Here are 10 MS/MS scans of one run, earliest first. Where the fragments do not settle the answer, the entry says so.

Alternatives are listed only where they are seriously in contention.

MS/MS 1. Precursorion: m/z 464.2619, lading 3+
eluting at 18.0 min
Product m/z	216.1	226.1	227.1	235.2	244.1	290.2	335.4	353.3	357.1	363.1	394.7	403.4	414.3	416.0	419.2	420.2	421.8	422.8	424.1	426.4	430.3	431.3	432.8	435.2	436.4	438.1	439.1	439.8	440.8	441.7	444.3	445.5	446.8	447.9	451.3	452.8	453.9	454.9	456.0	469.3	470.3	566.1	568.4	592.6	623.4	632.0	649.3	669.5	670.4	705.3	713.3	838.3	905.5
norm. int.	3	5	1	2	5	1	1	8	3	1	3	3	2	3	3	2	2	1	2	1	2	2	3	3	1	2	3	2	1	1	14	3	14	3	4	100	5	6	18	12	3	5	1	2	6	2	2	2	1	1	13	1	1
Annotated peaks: no assignments
Possible sequences: no peptide assigned
Neutral mass: 1389.764 Da

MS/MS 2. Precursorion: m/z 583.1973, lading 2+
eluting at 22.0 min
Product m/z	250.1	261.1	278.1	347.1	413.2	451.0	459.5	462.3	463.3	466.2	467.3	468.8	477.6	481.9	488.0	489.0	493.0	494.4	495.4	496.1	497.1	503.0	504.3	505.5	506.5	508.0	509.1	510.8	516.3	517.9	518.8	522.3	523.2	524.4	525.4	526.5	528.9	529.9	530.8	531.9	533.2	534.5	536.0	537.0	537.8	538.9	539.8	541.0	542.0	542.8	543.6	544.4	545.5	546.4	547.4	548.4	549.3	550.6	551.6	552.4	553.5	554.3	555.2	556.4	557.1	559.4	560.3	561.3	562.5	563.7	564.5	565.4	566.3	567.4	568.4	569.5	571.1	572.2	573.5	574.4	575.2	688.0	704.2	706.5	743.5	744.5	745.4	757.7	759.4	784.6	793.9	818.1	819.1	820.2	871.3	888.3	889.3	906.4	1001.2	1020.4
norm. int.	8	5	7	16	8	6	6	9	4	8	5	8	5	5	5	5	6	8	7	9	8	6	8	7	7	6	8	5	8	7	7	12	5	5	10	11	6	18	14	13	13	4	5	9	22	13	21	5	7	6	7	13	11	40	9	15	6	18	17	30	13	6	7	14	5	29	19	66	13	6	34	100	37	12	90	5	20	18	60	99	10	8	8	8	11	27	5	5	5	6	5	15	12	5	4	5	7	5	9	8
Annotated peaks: 574.4 = prec-H2O++, 347.1 = y3, 522.3 = b4, 526.5 = y8++, 462.3 = y4, 1001.2 = b8-H2O, 250.1 = a2, 704.2 = b5, 278.1 = b2, 523.2 = b4 13C, 261.1 = b2-NH3, 871.3 = y7-NH3
Possible sequences: {"NYEDEDSLK with an iron(III) ion in place of three protons (+52.911 Da) (unlocalised)": "40%"}
Neutral mass: 1164.380 Da

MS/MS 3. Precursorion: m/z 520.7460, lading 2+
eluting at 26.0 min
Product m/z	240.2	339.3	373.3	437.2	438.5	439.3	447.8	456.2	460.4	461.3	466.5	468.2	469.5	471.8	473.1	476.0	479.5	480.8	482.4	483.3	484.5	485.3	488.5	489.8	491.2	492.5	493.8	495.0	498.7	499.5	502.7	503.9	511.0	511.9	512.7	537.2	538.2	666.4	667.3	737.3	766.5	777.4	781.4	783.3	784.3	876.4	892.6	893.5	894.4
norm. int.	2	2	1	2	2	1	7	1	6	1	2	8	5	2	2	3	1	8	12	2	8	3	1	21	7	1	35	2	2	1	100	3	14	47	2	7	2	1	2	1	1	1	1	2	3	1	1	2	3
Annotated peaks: 502.7 = y4, 511.9 = prec-H2O++, 484.5 = y4-H2O, 503.9 = y4 13C, 240.2 = b2-H2O, 783.3 = y6
Possible sequences: {"EKVEELIK plus an iron(III) ion in place of three protons (+52.911 Da), site not determined": "90%"}
Source protein: DNA topoisomerase 2-beta (TOP2B, Q02880) | Residues: 1157-1164 | Taxon: Homo sapiens | Neutral mass: 1039.477 Da

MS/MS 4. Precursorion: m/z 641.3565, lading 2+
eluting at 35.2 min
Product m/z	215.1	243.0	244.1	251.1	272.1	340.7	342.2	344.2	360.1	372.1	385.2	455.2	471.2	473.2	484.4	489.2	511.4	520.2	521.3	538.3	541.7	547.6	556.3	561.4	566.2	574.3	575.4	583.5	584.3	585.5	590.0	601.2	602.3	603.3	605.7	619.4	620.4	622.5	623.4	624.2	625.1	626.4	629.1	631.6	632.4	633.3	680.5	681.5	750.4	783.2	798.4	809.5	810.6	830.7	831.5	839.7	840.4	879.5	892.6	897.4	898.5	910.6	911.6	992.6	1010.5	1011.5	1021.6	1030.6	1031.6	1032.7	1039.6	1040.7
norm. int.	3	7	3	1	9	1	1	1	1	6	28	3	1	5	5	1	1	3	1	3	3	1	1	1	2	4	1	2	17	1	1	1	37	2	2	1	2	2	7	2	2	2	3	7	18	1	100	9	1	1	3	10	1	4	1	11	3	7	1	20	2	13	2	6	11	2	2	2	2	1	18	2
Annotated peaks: 680.5 = y6, 602.3 = b5, 385.2 = y3, 897.4 = b8, 632.4 = prec-H2O++, 1039.6 = y9, 584.3 = b5-H2O, 910.6 = y8, 1010.5 = b9, 809.5 = y7, 272.1 = y2, 681.5 = y6 13C, 243.0 = b2, 879.5 = b8-H2O, 372.1 = b3, 992.6 = b9-H2O, 484.4 = y4, 473.2 = b4, 574.3 = a5, 455.2 = b4-H2O, 798.4 = b7, 215.1 = a2, 520.2 = y9++, 1021.6 = y9-H2O, 898.5 = b8 13C, 1040.7 = y9 13C, 911.6 = y8 13C, 1011.5 = b9 13C, 603.3 = b5 13C, 585.5 = b5-H2O 13C, 810.6 = y7 13C
Possible sequences: {"LEETEPVVIPR": "99%"}
Mods: none | Chemical formula: C57H96N14O19 | Source protein: DNA topoisomerase 2-beta (TOP2B, Q02880) | Residues: 1346-1356 | Taxon: Homo sapiens | Neutral mass: 1280.698 Da

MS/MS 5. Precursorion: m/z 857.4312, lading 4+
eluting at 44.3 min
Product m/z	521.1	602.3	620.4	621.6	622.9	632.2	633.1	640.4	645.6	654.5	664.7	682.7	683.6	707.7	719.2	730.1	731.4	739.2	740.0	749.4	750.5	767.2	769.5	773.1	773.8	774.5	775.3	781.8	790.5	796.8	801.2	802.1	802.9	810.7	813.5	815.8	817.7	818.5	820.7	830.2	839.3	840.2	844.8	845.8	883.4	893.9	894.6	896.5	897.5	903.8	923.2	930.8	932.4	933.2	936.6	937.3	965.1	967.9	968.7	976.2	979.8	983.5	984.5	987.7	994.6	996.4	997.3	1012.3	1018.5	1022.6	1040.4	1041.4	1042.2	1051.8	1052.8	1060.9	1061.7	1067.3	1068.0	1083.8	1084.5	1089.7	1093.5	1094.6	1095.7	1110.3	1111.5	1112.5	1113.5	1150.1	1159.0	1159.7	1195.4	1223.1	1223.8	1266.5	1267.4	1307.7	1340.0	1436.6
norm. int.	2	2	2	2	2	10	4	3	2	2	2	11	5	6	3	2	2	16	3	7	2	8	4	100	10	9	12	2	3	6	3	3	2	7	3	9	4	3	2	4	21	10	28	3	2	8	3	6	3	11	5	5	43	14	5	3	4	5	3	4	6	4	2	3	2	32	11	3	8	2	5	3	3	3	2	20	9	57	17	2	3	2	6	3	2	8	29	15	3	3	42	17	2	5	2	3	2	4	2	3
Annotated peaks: 773.1 = y23+++, 1067.3 = y31+++, 932.4 = y18++, 1159.0 = y23++, 996.4 = y20++, 1111.5 = b10, 844.8 = y26+++, 839.3 = y16++, 739.2 = y14++, 1112.5 = b10 13C, 682.7 = y13++, 903.8 = y17++, 632.2 = y12++, 815.8 = y25+++, 774.5 = y15++, 749.4 = b6, 1040.4 = b9, 983.5 = b8, 769.5 = y7, 1041.4 = b9 13C, 1436.6 = b13, 654.5 = y6, 620.4 = b5, 750.5 = b6 13C, 984.5 = b8 13C
Possible sequences: {"VEFDEEFSGAPVEGAGEEALTPSVPIN(+0.98)KGPKPK": "90%"}
Mods: deamidation on N27 | Chemical formula: C153H236N36O53 | Source protein: DNA topoisomerase 2-beta (TOP2B, Q02880) | Residues: 1272-1304 | Taxon: Homo sapiens | Neutral mass: 3425.696 Da

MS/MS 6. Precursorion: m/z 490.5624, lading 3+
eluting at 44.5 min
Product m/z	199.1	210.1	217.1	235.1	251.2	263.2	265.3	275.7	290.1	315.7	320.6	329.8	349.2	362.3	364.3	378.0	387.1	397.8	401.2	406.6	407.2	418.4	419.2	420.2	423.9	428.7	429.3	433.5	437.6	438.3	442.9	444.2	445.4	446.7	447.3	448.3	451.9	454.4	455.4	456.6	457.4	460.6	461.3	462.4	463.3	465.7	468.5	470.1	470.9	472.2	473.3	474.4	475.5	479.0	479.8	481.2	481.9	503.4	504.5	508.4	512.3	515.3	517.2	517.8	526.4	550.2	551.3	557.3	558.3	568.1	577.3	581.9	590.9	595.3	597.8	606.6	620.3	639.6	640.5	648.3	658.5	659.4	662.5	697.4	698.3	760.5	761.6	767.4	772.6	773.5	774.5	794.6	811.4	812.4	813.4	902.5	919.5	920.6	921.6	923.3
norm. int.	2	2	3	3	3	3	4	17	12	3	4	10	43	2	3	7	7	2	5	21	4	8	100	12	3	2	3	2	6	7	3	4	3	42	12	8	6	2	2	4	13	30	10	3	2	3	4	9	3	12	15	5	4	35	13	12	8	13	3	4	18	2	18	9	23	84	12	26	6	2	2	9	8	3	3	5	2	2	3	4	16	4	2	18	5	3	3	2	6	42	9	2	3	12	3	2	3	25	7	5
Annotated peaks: 419.2 = y3, 550.2 = y4, 349.2 = y5++, 773.5 = b6, 557.3 = b4, 920.6 = b7, 526.4 = b8++, 697.4 = y5, 275.7 = y4++, 658.5 = b5, 457.4 = y7++, 420.2 = y3 13C, 290.1 = y2, 812.4 = y6, 551.3 = y4 13C, 329.8 = b5++, 774.5 = b6 13C, 581.9 = b9-H2O++, 590.9 = b9++, 921.6 = b7 13C, 558.3 = b4 13C, 401.2 = y3-H2O, 698.3 = y5 13C, 659.4 = b5 13C, 444.2 = b3, 648.3 = b10++, 813.4 = y6 13C
Possible sequences: {"KEWLTN(+0.98)FMEDR": "99%"}
Mods: deamidation on N6 | Chemical formula: C65H96N16O21S | Neutral mass: 1468.665 Da

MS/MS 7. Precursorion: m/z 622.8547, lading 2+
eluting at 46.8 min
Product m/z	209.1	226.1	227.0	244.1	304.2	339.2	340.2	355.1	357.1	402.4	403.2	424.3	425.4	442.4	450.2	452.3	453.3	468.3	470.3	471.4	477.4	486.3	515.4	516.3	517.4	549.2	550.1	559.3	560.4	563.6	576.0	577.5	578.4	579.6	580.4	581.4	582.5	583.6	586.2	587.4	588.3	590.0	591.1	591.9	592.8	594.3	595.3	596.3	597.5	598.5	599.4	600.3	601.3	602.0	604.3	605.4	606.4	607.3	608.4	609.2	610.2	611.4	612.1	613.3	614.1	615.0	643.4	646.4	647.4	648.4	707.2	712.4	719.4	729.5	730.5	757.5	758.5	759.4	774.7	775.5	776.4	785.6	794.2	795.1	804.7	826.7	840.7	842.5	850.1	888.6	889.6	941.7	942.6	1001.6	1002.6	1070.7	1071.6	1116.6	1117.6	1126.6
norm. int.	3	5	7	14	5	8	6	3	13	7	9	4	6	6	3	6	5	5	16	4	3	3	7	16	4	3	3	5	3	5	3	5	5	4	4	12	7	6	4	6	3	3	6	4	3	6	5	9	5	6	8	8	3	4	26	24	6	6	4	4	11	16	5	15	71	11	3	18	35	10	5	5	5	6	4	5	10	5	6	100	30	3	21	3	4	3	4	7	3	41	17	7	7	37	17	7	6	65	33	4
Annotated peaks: 775.5 = y6, 614.1 = prec-H2O++, 1116.6 = y9, 888.6 = y7, 1001.6 = y8, 647.4 = y5, 1117.6 = y9 13C, 776.4 = y6 13C, 1002.6 = y8 13C, 889.6 = y7 13C, 516.3 = y4, 470.3 = b4, 244.1 = b2, 357.1 = b3, 581.4 = b5-NH3, 758.5 = y6-NH3, 648.4 = y5 13C, 403.2 = y3, 339.2 = b3-H2O, 1070.7 = b9, 227.0 = b2-NH3, 941.7 = b8, 842.5 = b7, 452.3 = b4-H2O, 729.5 = b6, 442.4 = a4, 598.5 = b5, 1071.6 = b9 13C, 226.1 = b2-H2O, 712.4 = b6-NH3, 759.4 = y6-NH3 13C, 304.2 = y2, 580.4 = b5-H2O, 517.4 = y4 13C, 471.4 = b4 13C
Possible sequences: {"KDLIQMLVQ(+0.98)R": "99%"}
Mods: deamidation on Q9 | Chemical formula: C54H97N15O16S | Source protein: DNA topoisomerase 2-beta (TOP2B, Q02880) | Residues: 1092-1101 | Taxon: Homo sapiens | Neutral mass: 1243.695 Da

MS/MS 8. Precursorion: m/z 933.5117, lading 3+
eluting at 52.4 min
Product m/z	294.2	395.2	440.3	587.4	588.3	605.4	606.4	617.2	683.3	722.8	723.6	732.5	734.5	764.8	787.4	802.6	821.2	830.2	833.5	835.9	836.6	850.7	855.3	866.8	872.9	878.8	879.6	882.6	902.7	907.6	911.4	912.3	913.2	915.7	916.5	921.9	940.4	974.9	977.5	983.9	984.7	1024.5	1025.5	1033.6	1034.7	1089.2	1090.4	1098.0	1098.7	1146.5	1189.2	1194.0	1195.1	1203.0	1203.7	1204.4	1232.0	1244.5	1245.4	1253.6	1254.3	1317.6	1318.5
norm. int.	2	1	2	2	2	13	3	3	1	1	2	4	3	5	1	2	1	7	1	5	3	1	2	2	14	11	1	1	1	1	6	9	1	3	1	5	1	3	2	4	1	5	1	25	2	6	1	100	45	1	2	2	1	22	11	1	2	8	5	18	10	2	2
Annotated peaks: 1098.0 = b19++, 1203.0 = b21++, 1253.6 = y11, 872.9 = b23-H2O+++ or b23-NH3+++, 605.4 = y5, 878.8 = b23+++, 1244.5 = b22-H2O++ or b22-NH3++, 911.4 = b15++, 983.9 = b17++, 606.4 = y5 13C, 617.2 = b10++, 734.5 = y6, 1317.6 = b23++, 587.4 = y5-H2O, 855.3 = b14++
Possible sequences: {"KTQLEHILLRPDTYIGSVEPLTQF": "99%"}
Mods: none | Chemical formula: C128H204N32O38 | Source protein: DNA topoisomerase 2-beta (TOP2B, Q02880) | Residues: 58-81 | Taxon: Homo sapiens | Neutral mass: 2797.513 Da

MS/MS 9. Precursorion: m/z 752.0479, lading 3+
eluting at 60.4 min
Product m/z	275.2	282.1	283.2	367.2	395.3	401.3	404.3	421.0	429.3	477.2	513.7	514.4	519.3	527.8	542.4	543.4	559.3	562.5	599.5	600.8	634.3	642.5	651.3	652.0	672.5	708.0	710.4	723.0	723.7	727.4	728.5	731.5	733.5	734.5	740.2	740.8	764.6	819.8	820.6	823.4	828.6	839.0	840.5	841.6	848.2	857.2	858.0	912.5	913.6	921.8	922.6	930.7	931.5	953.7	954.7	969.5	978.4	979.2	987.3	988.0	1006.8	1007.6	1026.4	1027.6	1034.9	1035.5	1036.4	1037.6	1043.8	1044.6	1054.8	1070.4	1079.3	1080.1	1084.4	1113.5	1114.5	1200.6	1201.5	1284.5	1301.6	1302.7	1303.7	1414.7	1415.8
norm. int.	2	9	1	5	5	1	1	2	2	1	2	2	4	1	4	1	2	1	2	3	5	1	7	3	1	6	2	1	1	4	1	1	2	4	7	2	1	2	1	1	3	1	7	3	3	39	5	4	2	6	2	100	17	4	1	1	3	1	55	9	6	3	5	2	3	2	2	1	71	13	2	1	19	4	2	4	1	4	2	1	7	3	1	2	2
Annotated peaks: 930.7 = y16++, 1043.8 = y18++, 987.3 = y17++, 857.2 = y15++, 1079.3 = y19++, 282.1 = b3, 1301.6 = y11, 651.3 = y11++, 840.5 = b8, 708.0 = y12++, 395.3 = b4, 1026.4 = y8, 634.3 = y5, 727.4 = b7, 912.5 = y7, 1200.6 = y10, 1113.5 = y9, 542.4 = b5, 953.7 = b9, 519.3 = y4, 1302.7 = y11 13C, 828.6 = y14++, 841.6 = b8 13C, 600.8 = y10++, 513.7 = y8++, 1201.5 = y10 13C, 913.6 = y7 13C, 1027.6 = y8 13C, 728.5 = b7 13C, 1114.5 = y9 13C, 954.7 = b9 13C, 543.4 = b5 13C
Possible sequences: {"PALIFGQLLTSSNYDDDEKK": "99%"}
Mods: none | Chemical formula: C100H156N24O35 | Neutral mass: 2253.122 Da

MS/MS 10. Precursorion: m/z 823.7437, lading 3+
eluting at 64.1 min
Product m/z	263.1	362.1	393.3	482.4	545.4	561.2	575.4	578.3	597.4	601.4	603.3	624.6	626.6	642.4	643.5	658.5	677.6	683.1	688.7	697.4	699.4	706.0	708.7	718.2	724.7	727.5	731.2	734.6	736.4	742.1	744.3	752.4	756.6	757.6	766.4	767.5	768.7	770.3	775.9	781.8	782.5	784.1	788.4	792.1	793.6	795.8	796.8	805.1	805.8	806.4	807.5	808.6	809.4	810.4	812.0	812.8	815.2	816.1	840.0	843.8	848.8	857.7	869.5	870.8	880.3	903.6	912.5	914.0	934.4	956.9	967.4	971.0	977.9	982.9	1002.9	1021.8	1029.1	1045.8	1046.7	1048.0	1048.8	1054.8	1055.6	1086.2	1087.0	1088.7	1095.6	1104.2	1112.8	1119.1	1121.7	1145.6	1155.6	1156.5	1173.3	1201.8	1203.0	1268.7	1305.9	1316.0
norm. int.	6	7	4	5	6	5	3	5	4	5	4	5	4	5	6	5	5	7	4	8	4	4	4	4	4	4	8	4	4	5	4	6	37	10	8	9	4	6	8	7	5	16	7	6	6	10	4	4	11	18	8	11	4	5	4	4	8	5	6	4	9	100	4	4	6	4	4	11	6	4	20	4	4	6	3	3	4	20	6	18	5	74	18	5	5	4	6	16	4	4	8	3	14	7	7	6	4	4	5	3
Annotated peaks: 857.7 = y15++, 1054.8 = y19++ or y9, 756.6 = b7, 1045.8 = y19-H2O++, 967.4 = y8, 784.1 = y14++, 1104.2 = y20++, 1155.6 = y10, 914.0 = y16++, 795.8 = b15++, 757.6 = b7 13C, 848.8 = y15-H2O++ or y15-NH3++, 766.4 = y6, 1156.5 = y10 13C, 880.3 = y7, 643.5 = b6, 1201.8 = b11, 263.1 = b2, 1203.0 = b11 13C, 903.6 = b8, 1268.7 = y11, 603.3 = y5
Possible sequences: {"VYVPALIFGQLLTSSNYDDD(-18.01)EK": "30%", "VYVPALIFGQLLTSSNYD(-18.01)DDEK": "20%", "VYVPALIFGQLLTSSNYDDDE(-18.01)K": "20%", "VYVPALIFGQLLTSSNYDD(-18.01)DEK": "15%"}
Source protein: DNA topoisomerase 2-beta (TOP2B, Q02880) | Residues: 156-177 | Taxon: Homo sapiens | Neutral mass: 2468.209 Da

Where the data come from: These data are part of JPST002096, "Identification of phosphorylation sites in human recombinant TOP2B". Source organism: Homo sapiens. In vitro kinase assay, SDS-PAGE, TOP2B band excised; in-gel reduction (TCEP), alkylation (iodoacetamide), trypsin digestion; nano C18 LC, 60 min gradient; LTQ-Orbitrap Velos Pro, positive mode, top-10 data-dependent CID; Mascot phosphosite search. Sample details: strain: HEK293 (protein source); material: recombinant deubiquitinated TOP2B protein, gel band; treatment: ERK2 kinase; method: nano C18 LC-MS/MS, LTQ-Orbitrap Velos Pro, CID top-10. Proteolysis: trypsin. Fragmentation technique: CID. Expect fragment mass errors of up to 0.5 m/z.